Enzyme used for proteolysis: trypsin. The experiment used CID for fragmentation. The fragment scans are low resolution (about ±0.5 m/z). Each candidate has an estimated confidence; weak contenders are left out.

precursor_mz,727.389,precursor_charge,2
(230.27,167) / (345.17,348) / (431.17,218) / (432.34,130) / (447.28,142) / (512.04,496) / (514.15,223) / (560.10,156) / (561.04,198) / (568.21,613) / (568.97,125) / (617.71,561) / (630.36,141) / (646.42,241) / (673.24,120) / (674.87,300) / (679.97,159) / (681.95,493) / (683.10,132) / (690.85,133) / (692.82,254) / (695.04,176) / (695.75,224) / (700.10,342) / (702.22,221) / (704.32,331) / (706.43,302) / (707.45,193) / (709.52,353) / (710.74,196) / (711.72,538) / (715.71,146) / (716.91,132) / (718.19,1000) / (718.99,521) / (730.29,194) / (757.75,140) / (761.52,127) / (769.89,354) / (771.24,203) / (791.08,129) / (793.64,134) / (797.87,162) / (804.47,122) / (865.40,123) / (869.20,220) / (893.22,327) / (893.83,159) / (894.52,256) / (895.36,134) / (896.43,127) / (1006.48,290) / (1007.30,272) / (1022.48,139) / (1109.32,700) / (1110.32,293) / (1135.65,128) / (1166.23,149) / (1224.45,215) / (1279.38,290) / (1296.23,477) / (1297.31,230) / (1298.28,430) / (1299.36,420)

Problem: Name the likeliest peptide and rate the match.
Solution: (+229.16)-DSQGLYLC(+57.02)LR - confident

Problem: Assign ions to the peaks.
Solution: 561.04 y4, 894.52 y7, 1022.48 y8, 512.04 y8++, 1109.32 y9, 345.17 b1, 560.10 b3, 730.29 b5, 893.22 b6, 1006.48 b7, 431.17 y3-NH3, 718.19 p-H2O++, 895.36 y7 isotope, 1110.32 y9 isotope

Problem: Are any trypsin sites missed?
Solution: Zero missed sites.

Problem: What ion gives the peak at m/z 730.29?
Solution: The ion at m/z 730.29 is b5, corresponding to the first 5 residues (DSQGL), charge 1+.

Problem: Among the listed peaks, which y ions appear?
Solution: y4, y7, y8 and y9.